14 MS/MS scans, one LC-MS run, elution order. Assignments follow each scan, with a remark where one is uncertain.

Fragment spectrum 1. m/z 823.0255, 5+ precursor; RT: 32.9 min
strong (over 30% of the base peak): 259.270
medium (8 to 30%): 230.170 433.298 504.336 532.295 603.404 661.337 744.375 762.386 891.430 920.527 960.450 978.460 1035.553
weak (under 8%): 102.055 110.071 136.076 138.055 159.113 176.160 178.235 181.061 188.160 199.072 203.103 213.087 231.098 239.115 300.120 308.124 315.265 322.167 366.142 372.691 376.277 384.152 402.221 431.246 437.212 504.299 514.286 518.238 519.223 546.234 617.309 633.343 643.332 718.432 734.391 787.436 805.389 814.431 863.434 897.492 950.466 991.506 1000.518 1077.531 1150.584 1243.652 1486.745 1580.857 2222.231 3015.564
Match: [+229.1629]-SNTETESVNTETQTHNK[+229.1629]ENK[+229.1629]N[+0.9840]DTTDVAGK[+229.1629] as its M+1 isotope
Match confidence: 85%
Could also be: none close
Ions assigned:
102.055	Imm-E
110.071	Imm-H
203.103	internal TT
213.087	internal TE-H2O
230.170	tag ion
231.098	internal TE
239.115	internal TH
376.277	y1+
431.246	b2+
433.298	y2+
504.299	a3+
504.336	y3+
514.286	b3-H2O+
532.295	b3+
603.404	y4+
633.343	a4+
643.332	b4-H2O+
661.337	b4+
718.432	y5+
734.391	a5+
744.375	b5-H2O+
762.386	b5+
863.434	a6+
891.430	b6+
920.527	y7+
950.466	a7+
960.450	b7-H2O+
978.460	b7+
1035.553	y8+
1077.531	b8+
1150.584	y9+
2222.231	y14+
3015.564	y21-H2O+

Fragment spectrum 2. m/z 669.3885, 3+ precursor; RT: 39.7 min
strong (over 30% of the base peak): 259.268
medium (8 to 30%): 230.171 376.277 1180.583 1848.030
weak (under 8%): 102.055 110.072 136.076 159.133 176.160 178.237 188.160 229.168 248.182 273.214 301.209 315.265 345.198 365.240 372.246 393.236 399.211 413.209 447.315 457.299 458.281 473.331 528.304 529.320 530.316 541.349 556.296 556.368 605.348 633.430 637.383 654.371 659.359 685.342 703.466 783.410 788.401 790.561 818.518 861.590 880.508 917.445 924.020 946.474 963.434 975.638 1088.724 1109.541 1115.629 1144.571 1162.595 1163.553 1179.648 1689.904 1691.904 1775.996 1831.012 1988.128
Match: [+229.1629]-AASAEEELNAGK[+229.1629]K[+229.1629] as its M+1 isotope
Match confidence: 90%
Could also be: none close
Ions assigned:
102.055	Imm-E
230.171	tag ion
273.214	a1+
301.209	b1+
372.246	b2+
376.277	y1+
530.316	b4+
659.359	b5+
788.401	b6+
790.561	y3+
861.590	y4+
917.445	b7+
975.638	y5+
1088.724	y6+
1144.571	b9+

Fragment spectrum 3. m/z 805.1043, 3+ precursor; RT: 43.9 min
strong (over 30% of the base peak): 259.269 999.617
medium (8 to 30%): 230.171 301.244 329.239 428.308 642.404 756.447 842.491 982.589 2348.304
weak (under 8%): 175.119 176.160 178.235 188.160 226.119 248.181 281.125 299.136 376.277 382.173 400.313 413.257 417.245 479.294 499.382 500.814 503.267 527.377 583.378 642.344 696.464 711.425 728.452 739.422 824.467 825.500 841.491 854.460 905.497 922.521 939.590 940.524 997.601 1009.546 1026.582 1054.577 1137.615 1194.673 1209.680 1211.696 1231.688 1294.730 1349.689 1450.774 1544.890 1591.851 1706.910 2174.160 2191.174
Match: [+229.1629]-VVVDNPSNM[+15.9949]PDPQK[+229.1629]IER as its M+1 isotope
Match confidence: 99%
Could also be: none close
Ions assigned:
175.119	y1+
226.119	internal PQ
230.171	tag ion
281.125	internal NPS-H2O
299.136	internal NPS
301.244	a1+
329.239	b1+
400.313	a2+
417.245	y3+
428.308	b2+
499.382	a3+
527.377	b3+
583.378	internal PQK[+229.1629]
642.404	b4+
696.464	internal PQK[+229.1629]I
728.452	a5+
739.422	b5-NH3+
756.447	b5+
825.500	internal PQK[+229.1629]IE
922.521	b7-H2O+
940.524	b7+
982.589	y6-NH3+
999.617	y6+
1026.582	a8+
1054.577	b8+
1137.615	b9-CH4SO+
1194.673	y8-NH3+
1211.696	y8+
1294.730	y9-CH4SO+
1349.689	b11-CH4SO+
1706.910	y13-CH4SO+

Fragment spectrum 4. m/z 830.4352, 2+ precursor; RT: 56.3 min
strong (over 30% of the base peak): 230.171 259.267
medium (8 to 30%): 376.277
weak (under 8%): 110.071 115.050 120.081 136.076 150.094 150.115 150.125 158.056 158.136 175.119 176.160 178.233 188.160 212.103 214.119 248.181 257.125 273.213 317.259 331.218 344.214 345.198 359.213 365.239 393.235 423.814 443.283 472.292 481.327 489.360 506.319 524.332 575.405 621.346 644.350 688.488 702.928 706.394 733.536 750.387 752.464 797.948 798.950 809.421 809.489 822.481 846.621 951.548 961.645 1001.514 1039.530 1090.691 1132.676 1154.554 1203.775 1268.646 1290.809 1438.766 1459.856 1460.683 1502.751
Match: [+229.1629]-YLN[+0.9840]EGFSGGEK[+229.1629]
Match confidence: 80%
Could also be: none close
Ions assigned:
120.081	Imm-F
136.076	Imm-Y
230.171	tag ion
365.239	a1+
376.277	y1+
393.235	b1+
506.319	b2+
621.346	b3+
706.394	y5+
750.387	b4+
1039.530	y8+
1154.554	y9+

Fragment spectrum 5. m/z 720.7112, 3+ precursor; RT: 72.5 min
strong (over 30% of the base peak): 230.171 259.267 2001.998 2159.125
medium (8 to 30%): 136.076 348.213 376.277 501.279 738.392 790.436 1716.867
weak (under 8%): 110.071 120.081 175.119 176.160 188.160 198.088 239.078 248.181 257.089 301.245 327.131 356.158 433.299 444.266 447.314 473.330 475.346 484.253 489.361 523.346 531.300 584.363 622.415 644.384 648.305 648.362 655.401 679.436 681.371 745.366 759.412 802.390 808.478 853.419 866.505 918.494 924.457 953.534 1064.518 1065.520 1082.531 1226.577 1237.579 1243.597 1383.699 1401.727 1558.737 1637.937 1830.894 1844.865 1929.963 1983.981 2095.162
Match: [+229.1629]-VDSLDQQEELGFTAK[+229.1629] with a sodium ion in place of a proton (+21.982 Da) (unlocalised)
Match confidence: 90%
Could also be: none close
Ions assigned:
120.081	Imm-F
230.171	tag ion
301.245	a1+
376.277	y1+
444.266	b2+
447.314	y2+
531.300	b3+
644.384	b4+
759.412	b5+
1401.727	y10+
1716.867	y13+

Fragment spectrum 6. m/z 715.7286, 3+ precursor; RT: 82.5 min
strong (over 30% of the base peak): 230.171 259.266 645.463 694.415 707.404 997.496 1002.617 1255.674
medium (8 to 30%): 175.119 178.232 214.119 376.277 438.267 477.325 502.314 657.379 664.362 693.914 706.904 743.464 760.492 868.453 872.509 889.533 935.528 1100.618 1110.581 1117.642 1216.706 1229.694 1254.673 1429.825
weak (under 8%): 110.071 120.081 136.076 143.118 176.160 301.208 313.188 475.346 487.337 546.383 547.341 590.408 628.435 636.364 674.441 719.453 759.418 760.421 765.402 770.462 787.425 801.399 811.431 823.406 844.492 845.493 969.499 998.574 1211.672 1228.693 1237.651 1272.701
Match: [+229.1629]-LANEILDAAN[+0.9840]NTGAAVK[+229.1629] as its M+1 isotope
Match confidence: 65%
Could also be: [+229.1629]-LANEILDAAN[+0.9840]N[+0.9840]TGAAVK[+229.1629] [15%]
A deamidated peptide is hard to tell from a heavier isotope of the unmodified one.
Ions assigned for the first candidate:
230.171	tag ion
376.277	y1+
475.346	y2+
546.383	y3+
657.379	b4+
674.441	y5+
770.462	b5+
872.509	y7-NH3+
889.533	y7+
998.574	b7+
1255.674	b10+

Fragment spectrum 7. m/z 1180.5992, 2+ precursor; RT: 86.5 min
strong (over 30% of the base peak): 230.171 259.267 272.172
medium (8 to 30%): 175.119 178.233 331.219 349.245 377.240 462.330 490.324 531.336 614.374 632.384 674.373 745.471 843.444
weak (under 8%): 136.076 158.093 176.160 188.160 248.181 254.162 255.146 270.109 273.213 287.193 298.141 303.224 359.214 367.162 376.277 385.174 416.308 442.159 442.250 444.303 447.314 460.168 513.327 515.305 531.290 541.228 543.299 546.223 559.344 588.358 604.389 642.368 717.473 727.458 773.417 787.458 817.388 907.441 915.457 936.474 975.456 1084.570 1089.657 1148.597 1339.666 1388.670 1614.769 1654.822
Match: [+229.1629]-EM[+15.9949]TVSNIQQFYLEVQER as its M+1 isotope
Match confidence: 90%
Could also be: none close
Ions assigned:
136.076	Imm-Y
158.093	y1-NH3+
175.119	y1+
230.171	tag ion
331.219	a1+
359.214	b1+
442.250	b2-CH4SO+
531.290	y4+
543.299	b3-CH4SO+
642.368	b4-CH4SO+
773.417	y6+
843.444	b6-CH4SO+
907.441	b6+
936.474	y7+
1339.666	y10+

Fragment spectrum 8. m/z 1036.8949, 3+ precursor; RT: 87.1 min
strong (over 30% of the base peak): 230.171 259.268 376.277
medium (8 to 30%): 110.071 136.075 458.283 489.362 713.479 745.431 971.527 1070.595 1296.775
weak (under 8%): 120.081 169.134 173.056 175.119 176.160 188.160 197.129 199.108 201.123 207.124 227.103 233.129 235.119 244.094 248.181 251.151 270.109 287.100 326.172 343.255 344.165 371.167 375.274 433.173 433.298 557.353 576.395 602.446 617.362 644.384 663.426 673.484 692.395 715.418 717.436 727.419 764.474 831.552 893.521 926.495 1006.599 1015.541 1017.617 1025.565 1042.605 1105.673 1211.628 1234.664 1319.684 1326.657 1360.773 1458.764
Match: [+229.1629]-LDVSTPEVYTEQGVPVM[+15.9949]ADGTAIIK[+229.1629] as its M+1 isotope
Match confidence: 98%
Could also be: none close
Ions assigned:
136.075	Imm-Y
230.171	tag ion
244.094	internal ADG
326.172	internal PEV
343.255	b1+
344.165	internal PVM[+15.9949]
376.277	y1+
433.173	internal VM[+15.9949]AD
458.283	b2+
489.362	y2+
557.353	b3+
602.446	y3+
644.384	b4+
673.484	y4+
717.436	a5+
727.419	b5-H2O+
745.431	b5+
831.552	y6+
971.527	b7+
1017.617	y8+
1042.605	a8+
1070.595	b8+
1296.775	y11-CH4SO+
1360.773	y11+

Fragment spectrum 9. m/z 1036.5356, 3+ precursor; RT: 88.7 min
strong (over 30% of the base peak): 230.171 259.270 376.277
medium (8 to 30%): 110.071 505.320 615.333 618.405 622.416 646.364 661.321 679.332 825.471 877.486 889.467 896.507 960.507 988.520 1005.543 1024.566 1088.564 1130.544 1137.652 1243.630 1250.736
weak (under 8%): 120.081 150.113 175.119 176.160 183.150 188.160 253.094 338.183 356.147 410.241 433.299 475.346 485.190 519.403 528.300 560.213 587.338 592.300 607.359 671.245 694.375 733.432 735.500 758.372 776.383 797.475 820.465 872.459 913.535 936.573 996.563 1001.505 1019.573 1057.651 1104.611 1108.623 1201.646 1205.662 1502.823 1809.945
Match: [+229.1629]-GTGM[+15.9949]SPLAQILHDNGYTVQGSDIEK[+229.1629] as its M+2 isotope
Match confidence: 85%
Could also be: [+229.1629]-GTGM[+15.9949]SPLAQILHDN[+0.9840]GYTVQGSDIEK[+229.1629] as its M+1 isotope [10%]
A deamidated peptide is hard to tell from a heavier isotope of the unmodified one.
Ions assigned for the first candidate:
110.071	Imm-H
230.171	tag ion
376.277	y1+
410.241	internal PLAQ
505.320	y2+
528.300	b4-CH4SO+
592.300	b4+
615.333	b5-CH4SO+
618.405	y3+
661.321	b5-H2O+
679.332	b5+
733.432	y4+
758.372	b6-H2O+
776.383	b6+
820.465	y5+
825.471	b7-CH4SO+
877.486	y6+
889.467	b7+
896.507	b8-CH4SO+
960.507	b8+
988.520	y7-NH3+
1001.505	b17++
1005.543	y7+
1024.566	b9-CH4SO+
1088.564	b9+
1104.611	y8+
1137.652	b10-CH4SO+
1201.646	b10+
1205.662	y9+
1250.736	b11-CH4SO+
1502.823	b13-CH4SO+

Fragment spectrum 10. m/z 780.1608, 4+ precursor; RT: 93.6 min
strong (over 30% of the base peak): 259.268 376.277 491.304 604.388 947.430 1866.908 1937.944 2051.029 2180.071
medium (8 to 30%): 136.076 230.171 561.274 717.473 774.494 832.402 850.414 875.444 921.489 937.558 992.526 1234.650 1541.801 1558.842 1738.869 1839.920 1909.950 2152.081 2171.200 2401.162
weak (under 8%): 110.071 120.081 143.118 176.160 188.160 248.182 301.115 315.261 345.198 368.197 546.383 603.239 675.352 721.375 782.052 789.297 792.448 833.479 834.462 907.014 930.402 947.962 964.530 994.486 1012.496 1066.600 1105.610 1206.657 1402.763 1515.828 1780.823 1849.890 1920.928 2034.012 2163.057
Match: [+229.1629]-DTDRDN[+0.9840]FK[+229.1629]SAEEALEYGLIDK[+229.1629]
Match confidence: 99%
Could also be: none close
Ions assigned:
120.081	Imm-F
136.076	Imm-Y
230.171	tag ion
345.198	b1+
376.277	y1+
491.304	y2+
561.274	b3+
604.388	y3+
717.473	y4+
774.494	y5+
782.052	b16+++
832.402	b5+
930.402	b6-NH3+
937.558	y6+
947.430	b6+
1066.600	y7+
1738.869	b11+
1849.890	b12-H2O+
1920.928	b13-H2O+
2034.012	b14-H2O+
2163.057	b15-H2O+
2171.200	y15+
2401.162	b17+

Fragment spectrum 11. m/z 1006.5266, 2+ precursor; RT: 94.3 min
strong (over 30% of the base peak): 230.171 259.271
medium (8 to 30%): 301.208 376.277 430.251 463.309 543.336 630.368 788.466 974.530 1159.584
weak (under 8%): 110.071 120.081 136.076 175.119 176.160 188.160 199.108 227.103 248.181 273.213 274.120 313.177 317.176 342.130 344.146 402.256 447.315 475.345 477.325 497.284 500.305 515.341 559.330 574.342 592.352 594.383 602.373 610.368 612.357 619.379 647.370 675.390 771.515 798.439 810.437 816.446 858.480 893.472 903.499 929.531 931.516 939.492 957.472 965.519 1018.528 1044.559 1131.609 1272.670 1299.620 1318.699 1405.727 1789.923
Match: [+229.1629]-AELSWLDDLM[+15.9949]ESK[+229.1629] as its M+1 isotope
Match confidence: 99%
Could also be: none close
Ions assigned:
230.171	tag ion
273.213	a1+
301.208	b1+
344.146	internal LDD
376.277	y1+
402.256	a2+
430.251	b2+
463.309	y2+
515.341	a3+
543.336	b3+
574.342	y3-H2O+
592.352	y3+
602.373	a4+
612.357	b4-H2O+
630.368	b4+
675.390	y4-CH4SO+
798.439	b5-H2O+
816.446	b5+
903.499	y6-CH4SO+
929.531	b6+
1018.528	y7-CH4SO+
1044.559	b7+
1131.609	y8-CH4SO+
1159.584	b8+
1272.670	b9+

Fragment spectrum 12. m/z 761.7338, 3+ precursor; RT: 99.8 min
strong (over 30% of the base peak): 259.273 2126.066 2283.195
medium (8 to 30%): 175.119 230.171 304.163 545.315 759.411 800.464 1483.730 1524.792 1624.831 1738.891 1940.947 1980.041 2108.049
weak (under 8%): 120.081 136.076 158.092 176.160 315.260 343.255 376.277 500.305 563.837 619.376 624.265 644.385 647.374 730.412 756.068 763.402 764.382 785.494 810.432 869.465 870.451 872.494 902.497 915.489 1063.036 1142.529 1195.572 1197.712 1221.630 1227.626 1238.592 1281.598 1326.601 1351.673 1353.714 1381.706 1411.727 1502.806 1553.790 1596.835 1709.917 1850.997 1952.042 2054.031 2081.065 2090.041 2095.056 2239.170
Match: [+229.1629]-LSDVDLLSSAETAALLEER with a sodium ion in place of a proton (+21.982 Da); the site is not settled
Match confidence: 90%
Could also be: none close
Ions assigned:
158.092	y1-NH3+
175.119	y1+
230.171	tag ion
304.163	y2+
315.260	a1+
343.255	b1+
545.315	b3+
644.385	b4+
730.412	y6+
756.068	parent-NH3+++
759.411	b5+
872.494	b6+
902.497	y8+
1281.598	y12-NH3+
1353.714	a11+
1381.706	b11+
1524.792	y14+
1553.790	b13+
1596.835	a14+
1624.831	b14+
1738.891	y16+
1850.997	b16+
1940.947	y18+
1952.042	a17+
1980.041	b17+
2283.195	parent+

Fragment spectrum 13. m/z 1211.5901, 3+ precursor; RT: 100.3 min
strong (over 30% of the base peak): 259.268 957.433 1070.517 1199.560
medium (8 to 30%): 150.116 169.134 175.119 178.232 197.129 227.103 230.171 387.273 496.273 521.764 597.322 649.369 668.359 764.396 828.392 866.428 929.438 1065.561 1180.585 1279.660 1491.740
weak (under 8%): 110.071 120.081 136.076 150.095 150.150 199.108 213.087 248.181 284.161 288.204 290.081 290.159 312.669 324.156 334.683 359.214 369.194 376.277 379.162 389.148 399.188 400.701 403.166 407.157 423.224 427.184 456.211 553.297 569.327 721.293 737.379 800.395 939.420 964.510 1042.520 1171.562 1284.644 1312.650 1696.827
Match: [+229.1629]-EHTAC[+57.0215]EIELPEPVSNGFPDVDTSIDFDVLR as its M+2 isotope
Match confidence: 80%
Could also be: [+229.1629]-EHTAC[+57.0215]EIELPEPVSN[+0.9840]GFPDVDTSIDFDVLR as its M+1 isotope [15%]
A deamidated peptide is hard to tell from a heavier isotope of the unmodified one.
Ions assigned for the first candidate:
110.071	Imm-H
120.081	Imm-F
169.134	internal PV-CO
175.119	y1+
197.129	internal PV
199.108	internal PE-CO
213.087	internal PD
227.103	internal PE
230.171	tag ion
284.161	internal PVS
288.204	y2+
290.081	internal C[+57.0215]E
290.159	b3-H2O++
324.156	internal PEP
334.683	b4++
359.214	b1+
387.273	y3+
403.166	internal C[+57.0215]EI
423.224	internal PEPV
427.184	internal PDVD
496.273	b2+
569.327	a3+
597.322	b3+
649.369	y5+
668.359	b4+
764.396	y6+
800.395	a5+
828.392	b5+
929.438	a6+
939.420	b6-H2O+
957.433	b6+
964.510	y8+
1042.520	a7+
1065.561	y9+
1070.517	b7+
1171.562	a8+
1180.585	y10+
1199.560	b8+
1279.660	y11+
1284.644	a9+
1312.650	b9+
1491.740	y13+

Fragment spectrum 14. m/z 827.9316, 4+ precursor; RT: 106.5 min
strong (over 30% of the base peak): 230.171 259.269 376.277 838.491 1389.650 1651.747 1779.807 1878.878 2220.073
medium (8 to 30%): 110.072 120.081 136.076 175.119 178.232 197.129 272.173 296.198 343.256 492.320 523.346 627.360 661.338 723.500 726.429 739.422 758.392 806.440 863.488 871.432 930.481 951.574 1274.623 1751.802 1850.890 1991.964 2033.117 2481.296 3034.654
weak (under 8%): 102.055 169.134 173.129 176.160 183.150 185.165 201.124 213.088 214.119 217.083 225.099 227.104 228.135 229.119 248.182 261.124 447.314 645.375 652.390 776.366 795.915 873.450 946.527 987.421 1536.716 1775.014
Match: [+229.1629]-STAGDN[+0.9840]RLGGDDFDQVIIDHLVSEFK[+229.1629] as its M+1 isotope
Match confidence: 90%
Could also be: none close
Ions assigned:
102.055	Imm-E
110.072	Imm-H
120.081	Imm-F
201.124	internal ID-CO
217.083	internal SE
228.135	internal QV
229.119	internal ID
230.171	tag ion
376.277	y1+
523.346	y2+
652.390	y3+
661.338	b5+
739.422	y4+
776.366	b6+
838.491	y5+
951.574	y6+
1274.623	b11+
1389.650	b12+
1536.716	b13+
1651.747	b14+
1751.802	a15+
1779.807	b15+
1850.890	a16+
1878.878	b16+
1991.964	b17+
2220.073	b19+

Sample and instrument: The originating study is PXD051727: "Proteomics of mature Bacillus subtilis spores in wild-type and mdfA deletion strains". The sample analysed here came from Bacillus subtilis PY79. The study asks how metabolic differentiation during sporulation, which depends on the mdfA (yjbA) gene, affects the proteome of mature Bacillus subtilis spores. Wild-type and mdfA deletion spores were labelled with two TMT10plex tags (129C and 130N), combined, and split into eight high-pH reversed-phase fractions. Sample details: strain: PY79; material: mature spores; extract: high pH reversed-phase peptide fraction; fraction: 3. Enzymatic digestion was performed using trypsin. For these measurements the instrument was Orbitrap Fusion.